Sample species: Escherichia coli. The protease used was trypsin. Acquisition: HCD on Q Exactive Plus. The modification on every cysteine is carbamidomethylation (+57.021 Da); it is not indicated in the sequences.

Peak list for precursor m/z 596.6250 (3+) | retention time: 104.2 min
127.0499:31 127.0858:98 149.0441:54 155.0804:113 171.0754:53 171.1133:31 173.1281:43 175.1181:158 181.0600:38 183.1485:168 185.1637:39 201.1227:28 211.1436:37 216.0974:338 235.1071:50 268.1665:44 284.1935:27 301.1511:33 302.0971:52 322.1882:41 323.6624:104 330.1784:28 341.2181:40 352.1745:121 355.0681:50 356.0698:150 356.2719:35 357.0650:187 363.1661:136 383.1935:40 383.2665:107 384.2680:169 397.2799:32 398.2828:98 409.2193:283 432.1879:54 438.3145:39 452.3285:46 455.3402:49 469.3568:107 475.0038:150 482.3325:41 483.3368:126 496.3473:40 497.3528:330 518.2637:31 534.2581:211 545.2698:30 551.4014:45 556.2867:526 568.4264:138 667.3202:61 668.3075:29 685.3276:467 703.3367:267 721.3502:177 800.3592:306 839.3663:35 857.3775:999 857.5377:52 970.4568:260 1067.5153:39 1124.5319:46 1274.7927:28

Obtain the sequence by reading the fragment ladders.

The precursor at m/z 596.6250, charge 3+, has a neutral mass of 1786.853 Da.

Starting from water plus a proton (19.018), the y series reads from the C-terminus:
y1 175.1181: +156.1003 = R
y2 322.1882: +147.0701 = F
y3 409.2193: +87.0311 = S
y4 556.2867: +147.0674 = F
y5 685.3276: +129.0409 = E
y6 800.3592: +115.0316 = D
y7 857.3775: +57.0183 = G
y8 970.4568: +113.0793 = L/I
y9 1067.5153: +97.0585 = P
y10 1124.5319: +57.0166 = G
Last y -> MH+ (whole peptide): 663.33 = an open gap

Reading from the N-terminal end, the b series starts at a proton (1.007):
b2 216.0974: +215.0901 = a gap (could be N + T, or Q + S, in either order)
b3 363.1661: +147.0687 = F
b 721.3502: +358.1841 = an open gap

The complement of y 1124.5319 lies 301.17 from b 363.1661: an open gap

From these steps alone: {215.0901}F{301.17}GPLGDEFSFR. L stands for leucine or isoleucine, which have the same mass.

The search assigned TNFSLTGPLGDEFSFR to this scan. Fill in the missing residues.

215.0901: TN, 215.091 by calculation
301.17: SLT, 301.164 by calculation
Whole peptide: calculated 1786.853 Da, measured 1786.853.

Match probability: 99%
Assignments: 127.0858 GP-28 internal, 155.0804 GP internal, 171.1133 LG internal, 173.1281 SL-28 internal, 175.1181 y1, 183.1485 PL-28 internal, 201.1227 SL internal, 211.1436 PL internal, 216.0974 b2, 235.1071 FS internal, 268.1665 GPL internal, 302.0971 GDE internal, 322.1882 y2, 363.1661 b3, 383.1935 PLGD internal, 409.2193 y3, 432.1879 b4-18, 534.2581 y9^2+, 545.2698 b5-18, 556.2867 y4, 667.3202 y5-18, 668.3075 y5-17, 685.3276 y5, 703.3367 b7-18, 721.3502 b7, 800.3592 y6, 839.3663 y7-18, 857.3775 y7, 970.4568 y8, 1067.5153 y9, 1124.5319 y10